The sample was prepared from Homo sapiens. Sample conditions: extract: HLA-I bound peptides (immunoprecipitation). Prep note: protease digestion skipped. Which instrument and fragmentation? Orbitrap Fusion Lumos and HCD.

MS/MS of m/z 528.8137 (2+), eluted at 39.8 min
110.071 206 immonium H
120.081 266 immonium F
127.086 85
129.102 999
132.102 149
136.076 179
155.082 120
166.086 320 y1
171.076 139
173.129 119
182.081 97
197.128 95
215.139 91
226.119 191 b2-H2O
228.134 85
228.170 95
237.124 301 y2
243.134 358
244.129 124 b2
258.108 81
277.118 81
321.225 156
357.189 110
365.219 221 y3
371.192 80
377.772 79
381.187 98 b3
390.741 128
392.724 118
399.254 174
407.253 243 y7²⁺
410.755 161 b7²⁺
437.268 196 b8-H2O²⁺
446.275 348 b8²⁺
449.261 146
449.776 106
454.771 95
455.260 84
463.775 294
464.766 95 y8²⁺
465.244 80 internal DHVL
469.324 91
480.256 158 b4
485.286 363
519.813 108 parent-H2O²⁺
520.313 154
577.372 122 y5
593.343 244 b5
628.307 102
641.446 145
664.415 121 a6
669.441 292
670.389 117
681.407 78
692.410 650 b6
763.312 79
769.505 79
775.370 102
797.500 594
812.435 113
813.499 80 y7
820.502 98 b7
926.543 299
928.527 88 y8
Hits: {"KDHVLVKAF": "99%"}
Formula: C50H81N13O12
Monoisotopic mass: 1055.6128 Da
Share of listed intensity explained: 39%
Cleavages seen: 8 of 8
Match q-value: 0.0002
From protein: General transcription factor 3C polypeptide 1 (GTF3C1, Q12789)
Neutral mass: 1055.613 Da
Order taken from the database: none